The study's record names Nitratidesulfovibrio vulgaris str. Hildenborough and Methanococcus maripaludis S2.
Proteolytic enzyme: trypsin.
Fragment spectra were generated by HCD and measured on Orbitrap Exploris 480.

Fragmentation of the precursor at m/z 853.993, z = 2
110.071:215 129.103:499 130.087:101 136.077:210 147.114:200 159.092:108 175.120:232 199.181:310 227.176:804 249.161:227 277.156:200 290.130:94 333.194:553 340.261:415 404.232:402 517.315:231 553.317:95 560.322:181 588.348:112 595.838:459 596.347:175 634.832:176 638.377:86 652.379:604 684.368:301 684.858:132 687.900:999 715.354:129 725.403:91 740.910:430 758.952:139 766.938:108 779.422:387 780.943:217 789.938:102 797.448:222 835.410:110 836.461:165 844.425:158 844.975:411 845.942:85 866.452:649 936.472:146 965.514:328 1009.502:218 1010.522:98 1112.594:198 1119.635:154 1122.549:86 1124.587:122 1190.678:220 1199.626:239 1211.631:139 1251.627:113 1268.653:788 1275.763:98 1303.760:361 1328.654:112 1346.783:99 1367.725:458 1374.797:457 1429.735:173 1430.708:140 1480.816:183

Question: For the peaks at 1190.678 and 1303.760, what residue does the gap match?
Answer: Peak-to-peak difference 113.082; matches leucine or isoleucine (L/I), residue mass 113.084.

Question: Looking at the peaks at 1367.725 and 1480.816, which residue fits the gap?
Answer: It works out to 113.091, which fits leucine or isoleucine (L/I) (residue mass 113.084).

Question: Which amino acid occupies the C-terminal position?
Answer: Lysine [K].

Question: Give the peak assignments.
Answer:
y1: 147.114
y2: 333.194
y3: 404.232
y4: 517.315
y5: 588.348
y6: 725.403
y10: 1124.587
y11: 1211.631
y12: 1268.653
y12++: 634.832
y13: 1367.725
y13++: 684.368
y14: 1480.816
y14++: 740.910
y15++: 797.448
b2: 227.176
b3: 340.261
b11: 1119.635
b11++: 560.322
b12: 1190.678
b12++: 595.838
b13: 1303.760
b13++: 652.379
b14: 1374.797
b14++: 687.900
b15++: 780.943
y1-H2O: 129.103
y1-NH3: 130.087
y12-NH3: 1251.627
a2: 199.181
a13: 1275.763
precursor-H2O++: 844.975
immonium H: 110.071
immonium W: 159.092

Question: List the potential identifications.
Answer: ILIVGSGGREHALAWK
How sure: 99%

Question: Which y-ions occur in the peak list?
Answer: y1, y2, y3, y4, y5, y6, y10, y11, y12, y13, y14 and y15.

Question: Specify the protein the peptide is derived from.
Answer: Phosphoribosylamine--glycine ligase (purD, Q72ET0, Nitratidesulfovibrio vulgaris), residues 3 to 18.

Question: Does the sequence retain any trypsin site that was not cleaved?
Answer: The missed-cleavage count is 1, with no cut after R9.